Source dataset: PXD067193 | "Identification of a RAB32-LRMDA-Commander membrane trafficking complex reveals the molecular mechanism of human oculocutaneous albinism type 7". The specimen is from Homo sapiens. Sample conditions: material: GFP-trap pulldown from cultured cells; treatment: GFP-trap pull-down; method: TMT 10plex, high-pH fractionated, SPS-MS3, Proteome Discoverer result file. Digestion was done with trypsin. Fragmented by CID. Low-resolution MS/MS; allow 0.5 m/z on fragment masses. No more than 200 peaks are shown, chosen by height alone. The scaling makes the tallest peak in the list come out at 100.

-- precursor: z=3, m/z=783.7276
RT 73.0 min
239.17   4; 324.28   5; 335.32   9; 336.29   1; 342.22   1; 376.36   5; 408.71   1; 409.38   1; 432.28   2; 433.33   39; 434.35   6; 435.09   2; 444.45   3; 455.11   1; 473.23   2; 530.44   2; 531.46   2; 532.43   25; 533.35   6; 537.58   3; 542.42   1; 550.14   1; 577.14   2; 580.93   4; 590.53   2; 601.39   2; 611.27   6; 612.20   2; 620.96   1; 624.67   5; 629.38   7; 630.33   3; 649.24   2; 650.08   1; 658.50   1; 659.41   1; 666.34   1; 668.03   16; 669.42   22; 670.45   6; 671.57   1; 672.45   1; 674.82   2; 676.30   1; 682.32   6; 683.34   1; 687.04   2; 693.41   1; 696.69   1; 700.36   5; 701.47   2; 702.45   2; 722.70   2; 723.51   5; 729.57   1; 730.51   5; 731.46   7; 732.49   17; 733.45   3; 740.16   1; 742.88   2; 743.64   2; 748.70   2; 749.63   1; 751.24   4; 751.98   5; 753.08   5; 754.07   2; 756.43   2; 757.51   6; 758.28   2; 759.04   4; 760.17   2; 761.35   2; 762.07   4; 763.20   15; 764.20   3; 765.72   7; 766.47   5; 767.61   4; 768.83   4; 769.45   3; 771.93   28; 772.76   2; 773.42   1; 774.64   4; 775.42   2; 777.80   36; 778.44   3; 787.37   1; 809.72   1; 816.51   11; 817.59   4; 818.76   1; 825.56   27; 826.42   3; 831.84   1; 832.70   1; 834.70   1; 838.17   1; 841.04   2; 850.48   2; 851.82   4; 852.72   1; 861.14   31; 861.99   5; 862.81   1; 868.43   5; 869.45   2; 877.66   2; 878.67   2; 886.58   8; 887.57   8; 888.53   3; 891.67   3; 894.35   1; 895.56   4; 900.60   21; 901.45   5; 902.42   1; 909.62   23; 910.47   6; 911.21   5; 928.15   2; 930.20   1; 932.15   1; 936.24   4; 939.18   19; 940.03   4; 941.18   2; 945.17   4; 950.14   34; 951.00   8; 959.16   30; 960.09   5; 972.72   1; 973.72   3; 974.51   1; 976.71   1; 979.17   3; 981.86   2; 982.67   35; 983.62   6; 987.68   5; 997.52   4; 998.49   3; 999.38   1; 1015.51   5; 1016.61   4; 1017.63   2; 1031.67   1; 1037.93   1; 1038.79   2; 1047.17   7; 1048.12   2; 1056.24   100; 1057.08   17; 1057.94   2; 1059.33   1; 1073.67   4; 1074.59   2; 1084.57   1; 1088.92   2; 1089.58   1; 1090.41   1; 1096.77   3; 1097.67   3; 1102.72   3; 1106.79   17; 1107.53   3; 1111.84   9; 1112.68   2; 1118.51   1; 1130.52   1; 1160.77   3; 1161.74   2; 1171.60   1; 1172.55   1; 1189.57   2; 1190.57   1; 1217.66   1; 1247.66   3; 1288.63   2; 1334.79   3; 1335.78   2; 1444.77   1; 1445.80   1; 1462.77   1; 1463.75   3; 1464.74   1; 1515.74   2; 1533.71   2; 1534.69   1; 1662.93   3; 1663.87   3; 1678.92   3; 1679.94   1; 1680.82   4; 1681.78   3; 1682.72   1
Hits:
1. HTFSGVASVESSSGEAFHVGK(tmt) (firm)
Modifications: a TMT 6/10/11-plex tag on K21; Elemental formula: C100[13C]4H158N27[15N]O34; Cleavages seen: 17 of 20; Protein: Alpha-2-HS-glycoprotein (AHSG, P12763); Taxon: Bos taurus; Order not fixed by the main ion series: G5-V6, S8-V9, G14-E15
Fragment matches: b2 (239.17); y4 2+ (335.32); y1 (376.36); y2 (433.33); y2 M+1 (434.35); y3 (532.43); y3 M+1 (533.35); b6 (629.38); b6 M+1 (630.33); y11 2+ (668.03); y4 (669.42); y4 M+1 (670.45); b7-H2O (682.32); b7-H2O M+1 (683.34); b7 (700.36); b7 M+1 (701.47); prec-H2O 3+ (777.80); y5 (816.51); y5 M+1 (817.59); y14 2+ (825.56); y15 2+ (861.14); b9-H2O (868.43); b9-H2O M+1 (869.45); b9 (886.58); y6 (887.57); y6 M+1 (888.53); b18-H2O 2+ (900.60); b18 2+ (909.62); y17 2+ (939.18); b19-H2O 2+ (950.14); b19 2+ (959.16); y18 2+ (982.67); b10-H2O (997.52); b10-H2O M+1 (998.49); b10 (1015.51); y19 2+ (1056.24); y8 (1073.67); y8 M+1 (1074.59); y20 2+ (1106.79); y9 (1160.77); y9 M+1 (1161.74); b12 (1189.57); b12 M+1 (1190.57); y10 (1247.66); y11 (1334.79); y11 M+1 (1335.78); y12 (1463.75); y12 M+1 (1464.74); b16 (1533.71); b16 M+1 (1534.69); b17 (1680.82); b17 M+1 (1681.78)